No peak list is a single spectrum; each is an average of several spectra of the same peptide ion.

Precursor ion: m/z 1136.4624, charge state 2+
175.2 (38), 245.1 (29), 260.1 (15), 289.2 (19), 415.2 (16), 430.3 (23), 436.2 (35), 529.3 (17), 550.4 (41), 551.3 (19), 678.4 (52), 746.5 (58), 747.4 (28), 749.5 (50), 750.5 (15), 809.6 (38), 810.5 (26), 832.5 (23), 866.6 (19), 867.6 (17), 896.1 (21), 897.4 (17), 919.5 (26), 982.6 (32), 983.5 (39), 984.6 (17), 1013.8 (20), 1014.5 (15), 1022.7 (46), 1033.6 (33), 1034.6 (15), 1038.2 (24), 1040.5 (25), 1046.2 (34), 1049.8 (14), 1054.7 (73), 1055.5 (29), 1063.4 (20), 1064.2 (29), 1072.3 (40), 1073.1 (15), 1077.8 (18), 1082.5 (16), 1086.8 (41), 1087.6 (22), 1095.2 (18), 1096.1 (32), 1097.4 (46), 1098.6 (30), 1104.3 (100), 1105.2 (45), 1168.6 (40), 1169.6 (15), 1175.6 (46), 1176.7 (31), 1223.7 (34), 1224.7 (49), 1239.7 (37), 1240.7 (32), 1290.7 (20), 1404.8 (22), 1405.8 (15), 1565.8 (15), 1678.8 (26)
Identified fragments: y(1) (175.2); y(2) (289.2); y(3) (436.2); y(4) (550.4); y(5) (678.4); y(6) (749.5); y(8) (983.5); y(9) (1097.4); y(10) (1168.6); y(11) (1239.7); b(4) (415.2); b(10) (1033.6); b(11) (1104.3); b(12) (1175.6); y(4) 13C (551.3); y(6) 13C (750.5); y(8) 13C (984.6); b(10) 13C (1034.6); y(9) 13C (1098.6); b(11) 13C (1105.2); y(10) 13C (1169.6); b(12) 13C (1176.7); y(11) 13C (1240.7)
Best candidate: VPM[Oxidation]AN[Deamidated]GGC[Carbamidomethyl]NDAANSM[Oxidation]AQNFNR
Chance of being right: 0.55
Other candidates: VPM[Oxidation]ANGGC[Carbamidomethyl]N[Deamidated]DAANSM[Oxidation]AQNFNR (confidence 0.40)

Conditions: Sample: Zea mays. Spectra were acquired by HCD fragmentation. Low-resolution MS/MS; allow 0.5 m/z on fragment masses.